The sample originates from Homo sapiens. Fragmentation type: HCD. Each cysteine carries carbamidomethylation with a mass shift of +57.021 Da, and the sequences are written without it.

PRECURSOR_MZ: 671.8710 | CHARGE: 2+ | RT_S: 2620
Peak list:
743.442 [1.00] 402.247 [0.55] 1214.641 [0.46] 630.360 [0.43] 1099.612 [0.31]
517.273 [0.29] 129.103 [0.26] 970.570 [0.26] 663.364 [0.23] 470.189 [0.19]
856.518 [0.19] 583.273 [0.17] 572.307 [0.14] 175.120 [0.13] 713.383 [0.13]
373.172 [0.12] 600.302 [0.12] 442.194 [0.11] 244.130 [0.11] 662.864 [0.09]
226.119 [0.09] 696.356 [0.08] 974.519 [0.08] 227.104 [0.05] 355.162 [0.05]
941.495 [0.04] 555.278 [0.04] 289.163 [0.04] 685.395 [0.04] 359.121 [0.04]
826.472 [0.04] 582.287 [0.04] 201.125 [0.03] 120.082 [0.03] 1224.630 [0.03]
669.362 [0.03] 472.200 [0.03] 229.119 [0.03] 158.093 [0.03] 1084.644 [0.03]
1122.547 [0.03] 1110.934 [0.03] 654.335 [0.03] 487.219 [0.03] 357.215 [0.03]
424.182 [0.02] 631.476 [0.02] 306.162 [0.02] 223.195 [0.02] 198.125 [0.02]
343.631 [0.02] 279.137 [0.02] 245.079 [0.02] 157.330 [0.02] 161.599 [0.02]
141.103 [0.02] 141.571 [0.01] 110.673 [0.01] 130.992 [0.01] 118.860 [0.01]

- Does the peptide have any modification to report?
  Nope.

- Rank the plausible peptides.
  * KDENILIDLNR (near certain, 99%)

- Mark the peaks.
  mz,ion
158.093,y(1)-NH3
175.120,y(1)
201.125,internal ID-CO
226.119,b(2)-H2O
227.104,b(2)-NH3
229.119,internal ID
244.130,b(2)
245.079,internal DE
289.163,y(2)
355.162,b(3)-H2O
359.121,internal DEN
373.172,b(3)
402.247,y(3)
470.189,b(4)-NH3
487.219,b(4)
517.273,y(4)
572.307,a(5)
582.287,b(5)-H2O
583.273,b(5)-NH3
600.302,b(5)
630.360,y(5)
662.864,parent-H2O++
663.364,parent-NH3++
696.356,b(6)-NH3
713.383,b(6)
743.442,y(6)
826.472,b(7)
856.518,y(7)
941.495,b(8)
970.570,y(8)
1099.612,y(9)
1214.641,y(10)

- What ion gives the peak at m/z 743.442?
  The peak at m/z 743.442 is y(6): the last 6 residues (LIDLNR), charge 1+.

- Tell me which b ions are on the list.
  b2, b3, b4, b5, b6, b7 and b8.

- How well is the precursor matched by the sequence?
  The calculated value is m/z 671.8699, and the resulting error is +1.7 ppm.

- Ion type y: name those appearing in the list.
  y1, y2, y3, y4, y5, y6, y7, y8, y9 and y10.